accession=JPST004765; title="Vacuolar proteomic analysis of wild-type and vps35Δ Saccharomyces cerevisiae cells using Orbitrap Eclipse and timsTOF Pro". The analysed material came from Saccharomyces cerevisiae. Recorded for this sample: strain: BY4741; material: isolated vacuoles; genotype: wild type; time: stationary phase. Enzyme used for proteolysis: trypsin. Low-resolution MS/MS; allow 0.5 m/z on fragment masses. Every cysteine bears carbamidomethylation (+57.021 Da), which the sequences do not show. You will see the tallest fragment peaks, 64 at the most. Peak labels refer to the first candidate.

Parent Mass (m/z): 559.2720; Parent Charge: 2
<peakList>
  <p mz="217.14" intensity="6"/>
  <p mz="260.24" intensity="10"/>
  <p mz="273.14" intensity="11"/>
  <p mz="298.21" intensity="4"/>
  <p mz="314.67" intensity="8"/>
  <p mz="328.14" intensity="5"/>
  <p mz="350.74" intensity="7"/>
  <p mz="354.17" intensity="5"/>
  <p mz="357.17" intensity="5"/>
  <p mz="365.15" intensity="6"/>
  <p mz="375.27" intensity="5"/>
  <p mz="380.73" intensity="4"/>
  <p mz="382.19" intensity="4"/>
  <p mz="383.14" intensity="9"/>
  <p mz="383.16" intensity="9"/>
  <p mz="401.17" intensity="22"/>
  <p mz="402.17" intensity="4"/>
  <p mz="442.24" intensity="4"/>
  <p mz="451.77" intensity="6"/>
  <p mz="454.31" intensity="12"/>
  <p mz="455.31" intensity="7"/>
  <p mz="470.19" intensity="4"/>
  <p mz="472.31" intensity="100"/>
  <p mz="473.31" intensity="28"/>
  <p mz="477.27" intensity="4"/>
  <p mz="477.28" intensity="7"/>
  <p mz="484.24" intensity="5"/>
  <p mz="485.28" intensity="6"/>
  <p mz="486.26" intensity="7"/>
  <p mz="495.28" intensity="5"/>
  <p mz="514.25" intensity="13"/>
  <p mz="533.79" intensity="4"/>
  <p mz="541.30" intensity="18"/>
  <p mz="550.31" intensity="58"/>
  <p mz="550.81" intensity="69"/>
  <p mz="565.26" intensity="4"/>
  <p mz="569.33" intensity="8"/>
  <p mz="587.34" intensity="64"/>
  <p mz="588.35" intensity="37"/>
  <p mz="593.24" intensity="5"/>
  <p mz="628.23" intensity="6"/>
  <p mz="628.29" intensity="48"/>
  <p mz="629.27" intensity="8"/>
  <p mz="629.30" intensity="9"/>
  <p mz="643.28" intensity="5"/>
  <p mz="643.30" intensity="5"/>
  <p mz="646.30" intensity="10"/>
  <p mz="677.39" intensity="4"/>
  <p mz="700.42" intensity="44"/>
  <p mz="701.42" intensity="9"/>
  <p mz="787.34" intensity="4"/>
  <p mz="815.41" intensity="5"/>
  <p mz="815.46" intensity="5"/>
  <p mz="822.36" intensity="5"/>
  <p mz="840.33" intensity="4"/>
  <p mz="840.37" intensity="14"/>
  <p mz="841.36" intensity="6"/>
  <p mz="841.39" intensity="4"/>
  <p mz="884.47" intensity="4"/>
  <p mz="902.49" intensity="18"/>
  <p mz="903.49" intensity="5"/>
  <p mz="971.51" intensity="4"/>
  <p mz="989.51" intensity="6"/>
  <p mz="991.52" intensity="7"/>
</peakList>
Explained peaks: 260.24 y2; 350.74 y6^2; 357.17 y3-18; 375.27 y3; 401.17 b4-17; 402.17 b4-17 13C; 451.77 y8^2; 454.31 y4-18; 472.31 y4; 473.31 y4 13C; 495.28 y9^2; 514.25 b5-17; 550.31 p-18^2; 569.33 y5-18; 587.34 y5; 628.29 b6-18; 646.30 b6; 700.42 y6; 701.42 y6 13C; 815.46 y7; 840.37 b8-18; 884.47 y8-18; 902.49 y8; 903.49 y8 13C; 989.51 y9
Interpretation: QSSDIDPDLK (0.99)
PTMs: none
Formula: C46H76N12O20
Monoisotopic mass: 1116.5299 Da
Error: -0.4 ppm
Intensity explained: 61%
Cleavages seen: 8 of 9
Precursor neutral mass: 1116.529 Da
Termini: one end was not made by the enzyme
Residues whose order the peaks leave open: L9-K10